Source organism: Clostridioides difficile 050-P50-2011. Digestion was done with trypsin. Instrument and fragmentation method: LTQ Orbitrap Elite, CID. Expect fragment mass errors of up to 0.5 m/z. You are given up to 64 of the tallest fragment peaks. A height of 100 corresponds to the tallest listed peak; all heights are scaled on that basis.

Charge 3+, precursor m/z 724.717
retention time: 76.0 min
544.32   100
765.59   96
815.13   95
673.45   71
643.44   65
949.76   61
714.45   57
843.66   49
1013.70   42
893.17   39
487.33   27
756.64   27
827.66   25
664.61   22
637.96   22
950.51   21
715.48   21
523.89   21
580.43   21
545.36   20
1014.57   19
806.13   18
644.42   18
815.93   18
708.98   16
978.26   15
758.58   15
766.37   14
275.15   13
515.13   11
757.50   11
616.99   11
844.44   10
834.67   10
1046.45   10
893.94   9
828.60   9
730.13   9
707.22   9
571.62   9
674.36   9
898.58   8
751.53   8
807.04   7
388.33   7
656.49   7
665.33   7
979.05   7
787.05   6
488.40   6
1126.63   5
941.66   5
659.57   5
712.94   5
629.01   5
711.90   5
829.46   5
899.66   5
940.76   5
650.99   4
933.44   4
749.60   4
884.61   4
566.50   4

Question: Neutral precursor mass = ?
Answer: M = (m/z − 1.00728) × 3 = 2171.129 Da.

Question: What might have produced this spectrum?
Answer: DGM(+15.99)NKQDQLIDALAVGVLGAK
Estimated confidence: confident, 99%

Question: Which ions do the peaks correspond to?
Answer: 275.15 -> y3, 388.33 -> y4, 487.33 -> y5, 544.32 -> y6, 643.44 -> y7, 714.45 -> y8, 827.66 -> y9, 898.58 -> y10, 1126.63 -> y12, 933.44 -> b8, 1046.45 -> b9, 523.89 -> b9^2+, 637.96 -> b11^2+, 673.45 -> b12^2+, 730.13 -> b13^2+, 765.59 -> b14^2+, 815.13 -> b15^2+, 843.66 -> b16^2+, 893.17 -> b17^2+, 949.76 -> b18^2+, 978.26 -> b19^2+, 834.67 -> b16-18^2+, 580.43 -> b10^2+ or y17^3+, 806.13 -> y16^2+ or b15-18^2+, 1013.70 -> b20^2+ or y11, 488.40 -> y5 M+1, 545.36 -> y6 M+1, 644.42 -> y7 M+1, 715.48 -> y8 M+1, 828.60 -> y9 M+1, 899.66 -> y10 M+1